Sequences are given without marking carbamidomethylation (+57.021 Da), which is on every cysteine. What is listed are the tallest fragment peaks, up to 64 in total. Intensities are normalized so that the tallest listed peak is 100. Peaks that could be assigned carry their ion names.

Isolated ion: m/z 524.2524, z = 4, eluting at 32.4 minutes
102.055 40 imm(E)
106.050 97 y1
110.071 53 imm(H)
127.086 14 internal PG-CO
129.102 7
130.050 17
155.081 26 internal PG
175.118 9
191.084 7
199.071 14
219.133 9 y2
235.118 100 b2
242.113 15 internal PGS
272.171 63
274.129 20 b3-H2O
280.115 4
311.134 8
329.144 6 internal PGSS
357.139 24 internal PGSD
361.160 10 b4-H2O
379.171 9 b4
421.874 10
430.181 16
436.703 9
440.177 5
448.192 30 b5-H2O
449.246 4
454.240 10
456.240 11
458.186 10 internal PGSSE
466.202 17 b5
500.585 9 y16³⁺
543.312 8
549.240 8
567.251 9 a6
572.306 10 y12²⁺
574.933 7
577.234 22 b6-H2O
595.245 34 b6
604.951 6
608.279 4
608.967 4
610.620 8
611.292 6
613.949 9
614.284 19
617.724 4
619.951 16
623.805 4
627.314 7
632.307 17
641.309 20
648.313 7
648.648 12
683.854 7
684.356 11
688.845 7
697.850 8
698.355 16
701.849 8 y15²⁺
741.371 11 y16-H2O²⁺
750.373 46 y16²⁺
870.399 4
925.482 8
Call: HPGSSEPGSDGPRKPGSSGTLS - highly likely, 90%
Modifications: none
Calculated monoisotopic mass: 2092.9774 Da
Mass error: +1.5 ppm
Share of listed intensity explained: 60%
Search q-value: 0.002
Cleavage: one end was not made by the enzyme
Residues the ladder does not order: H1-P2, G3-S4, G8-D10, G11-T20

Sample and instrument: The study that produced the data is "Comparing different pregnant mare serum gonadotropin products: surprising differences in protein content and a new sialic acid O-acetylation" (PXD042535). This sample is of Equus caballus origin. Sample details: material: pregnant mare serum gonadotropin product; product: company D. The peptides result from digestion with trypsin. The data come from Q Exactive.